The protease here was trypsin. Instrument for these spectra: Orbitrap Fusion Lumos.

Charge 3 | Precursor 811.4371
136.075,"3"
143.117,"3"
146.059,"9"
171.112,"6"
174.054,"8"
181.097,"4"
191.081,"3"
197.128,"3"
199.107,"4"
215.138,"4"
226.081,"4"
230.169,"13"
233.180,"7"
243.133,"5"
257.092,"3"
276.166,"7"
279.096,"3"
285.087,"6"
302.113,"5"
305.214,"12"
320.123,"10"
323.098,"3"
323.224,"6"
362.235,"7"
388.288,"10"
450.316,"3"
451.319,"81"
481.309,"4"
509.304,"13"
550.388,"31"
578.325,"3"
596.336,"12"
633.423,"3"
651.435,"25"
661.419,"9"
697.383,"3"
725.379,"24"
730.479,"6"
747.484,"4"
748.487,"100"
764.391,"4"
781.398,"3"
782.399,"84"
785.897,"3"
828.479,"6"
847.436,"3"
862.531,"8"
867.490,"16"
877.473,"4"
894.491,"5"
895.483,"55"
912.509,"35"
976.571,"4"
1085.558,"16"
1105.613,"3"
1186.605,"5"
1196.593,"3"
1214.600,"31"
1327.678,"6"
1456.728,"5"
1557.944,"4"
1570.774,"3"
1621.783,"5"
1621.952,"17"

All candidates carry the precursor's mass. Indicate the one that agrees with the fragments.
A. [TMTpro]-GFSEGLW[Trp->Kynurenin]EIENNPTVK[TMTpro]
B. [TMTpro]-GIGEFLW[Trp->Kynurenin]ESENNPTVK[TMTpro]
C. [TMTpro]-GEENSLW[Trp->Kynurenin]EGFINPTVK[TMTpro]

Answer: A ([TMTpro]-GFSEGLW[Trp->Kynurenin]EIENNPTVK[TMTpro]).

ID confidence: high
Marked peaks:
748.487	y4
782.399	b5
451.319	y1
895.483	b6
1214.600	b8
550.388	y2
651.435	y3
725.379	b4
1085.558	b7
867.490	a6
509.304	b2
596.336	b3
305.214	intact tag
320.123	int(W[Trp->Kynurenin]E)
862.531	y5
362.235	b1
1327.678	b9
171.112	int(GL)
730.479	y4-H2O
243.133	int(EI)
1186.605	a8
302.113	int(W[Trp->Kynurenin]E-H2O)
1456.728	b10
181.097	int(PT-H2O)
764.391	b5-H2O
877.473	b6-H2O
215.138	int(EI-CO)
481.309	a2
199.107	int(PT)
976.571	y6
1570.774	b11
633.423	y3-H2O
697.383	a4
578.325	b3-H2O
1105.613	y7
1196.593	b8-H2O
143.117	int(GL-CO)